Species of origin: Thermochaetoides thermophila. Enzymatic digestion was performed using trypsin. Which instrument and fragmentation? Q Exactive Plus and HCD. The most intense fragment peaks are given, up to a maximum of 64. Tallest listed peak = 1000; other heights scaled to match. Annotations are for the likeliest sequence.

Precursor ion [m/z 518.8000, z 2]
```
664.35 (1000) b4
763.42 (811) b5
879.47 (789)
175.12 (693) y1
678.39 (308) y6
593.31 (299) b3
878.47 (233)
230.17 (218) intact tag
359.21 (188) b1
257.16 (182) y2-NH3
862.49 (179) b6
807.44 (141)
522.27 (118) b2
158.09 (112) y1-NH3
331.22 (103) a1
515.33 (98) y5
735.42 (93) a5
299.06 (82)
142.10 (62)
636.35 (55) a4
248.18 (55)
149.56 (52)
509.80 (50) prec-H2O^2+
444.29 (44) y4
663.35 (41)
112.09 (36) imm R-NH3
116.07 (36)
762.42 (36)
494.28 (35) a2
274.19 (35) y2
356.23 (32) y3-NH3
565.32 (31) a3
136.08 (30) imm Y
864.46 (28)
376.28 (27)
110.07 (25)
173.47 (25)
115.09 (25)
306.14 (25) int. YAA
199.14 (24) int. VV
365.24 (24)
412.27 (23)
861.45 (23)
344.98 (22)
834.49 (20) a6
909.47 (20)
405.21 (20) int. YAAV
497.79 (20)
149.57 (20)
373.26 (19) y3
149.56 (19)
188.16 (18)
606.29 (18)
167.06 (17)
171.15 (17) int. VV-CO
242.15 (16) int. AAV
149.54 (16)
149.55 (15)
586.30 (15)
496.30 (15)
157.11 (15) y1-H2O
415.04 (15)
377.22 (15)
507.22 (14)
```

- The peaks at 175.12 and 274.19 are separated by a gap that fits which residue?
  With a residue mass of 99.07, valine (V) matches the gap of 99.07.

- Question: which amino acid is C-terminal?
  The residue is arginine (R).

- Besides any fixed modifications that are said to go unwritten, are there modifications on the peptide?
  Yes; a TMT 6/10/11-plex tag on the N-terminus.

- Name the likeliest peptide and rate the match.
  [TMT6plex]-EYAAVVR (confidence 0.99)

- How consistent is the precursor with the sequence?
  The deviation from the calculated m/z of 518.8031 is -5.9 ppm.